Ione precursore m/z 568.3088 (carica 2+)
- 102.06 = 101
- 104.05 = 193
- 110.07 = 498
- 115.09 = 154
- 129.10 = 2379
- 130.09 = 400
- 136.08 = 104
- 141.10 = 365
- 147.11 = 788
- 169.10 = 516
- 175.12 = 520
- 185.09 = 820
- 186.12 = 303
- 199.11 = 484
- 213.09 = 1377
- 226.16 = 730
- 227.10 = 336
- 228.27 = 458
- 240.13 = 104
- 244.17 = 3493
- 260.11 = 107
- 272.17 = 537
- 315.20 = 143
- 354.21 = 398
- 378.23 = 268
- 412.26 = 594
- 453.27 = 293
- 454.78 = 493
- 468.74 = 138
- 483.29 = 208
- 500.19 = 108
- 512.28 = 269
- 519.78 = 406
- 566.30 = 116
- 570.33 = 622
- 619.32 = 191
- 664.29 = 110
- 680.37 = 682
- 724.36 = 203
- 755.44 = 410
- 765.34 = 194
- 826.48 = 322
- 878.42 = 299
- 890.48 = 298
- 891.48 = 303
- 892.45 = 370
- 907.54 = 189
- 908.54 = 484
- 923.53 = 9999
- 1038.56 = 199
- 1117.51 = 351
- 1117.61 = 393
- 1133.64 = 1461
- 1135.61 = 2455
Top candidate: PDPAK[Carbamidomethyl]SAPAPK
Match probability: 90%
Monoisotopic mass: 1134.6033 Da
Mass error: -0.2 ppm
Explained intensity: 75%
Peak annotations:
- 102.06 = 101 <?>
- 104.05 = 193 <?>
- 110.07 = 498 <?>
- 115.09 = 154 <?>
- 129.10 = 2379 <y1-H2O+>
- 130.09 = 400 <y1-NH3+>
- 136.08 = 104 <?>
- 141.10 = 365 <int(PA-CO)>
- 147.11 = 788 <y1+>
- 169.10 = 516 <int(PA)>
- 175.12 = 520 <?>
- 185.09 = 820 <a2+>
- 186.12 = 303 <?>
- 199.11 = 484 <?>
- 213.09 = 1377 <b2+>
- 226.16 = 730 <y2-H2O+>
- 227.10 = 336 <?>
- 228.27 = 458 <?>
- 240.13 = 104 <int(APA)>
- 244.17 = 3493 <y2+>
- 260.11 = 107 <?>
- 272.17 = 537 <?>
- 315.20 = 143 <y3+>
- 354.21 = 398 <int(PAK[Carbamidomethyl])>
- 378.23 = 268 <y7++>
- 412.26 = 594 <y4+>
- 453.27 = 293 <y9-H2O++>
- 454.78 = 493 <?>
- 468.74 = 138 <?>
- 483.29 = 208 <y5+>
- 500.19 = 108 <?>
- 512.28 = 269 <int(PAK[Carbamidomethyl]SA)>
- 519.78 = 406 <y10++>
- 566.30 = 116 <b5+>
- 570.33 = 622 <y6+>
- 619.32 = 191 <?>
- 664.29 = 110 <?>
- 680.37 = 682 <?>
- 724.36 = 203 <b7+>
- 755.44 = 410 <y7+>
- 765.34 = 194 <?>
- 826.48 = 322 <y8+>
- 878.42 = 299 <?>
- 890.48 = 298 <?>
- 891.48 = 303 <?>
- 892.45 = 370 <b9+>
- 907.54 = 189 <?>
- 908.54 = 484 <?>
- 923.53 = 9999 <y9+>
- 1038.56 = 199 <y10+>
- 1117.51 = 351 <?>
- 1117.61 = 393 <?>
- 1133.64 = 1461 <?>
- 1135.61 = 2455 <prec+>

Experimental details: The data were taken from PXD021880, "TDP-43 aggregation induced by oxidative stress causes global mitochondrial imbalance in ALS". Organism: Mus musculus. The proteins were cleaved with trypsin. Acquisition instrument: Q Exactive HF. Note that fragments of known charge are reported as if singly charged.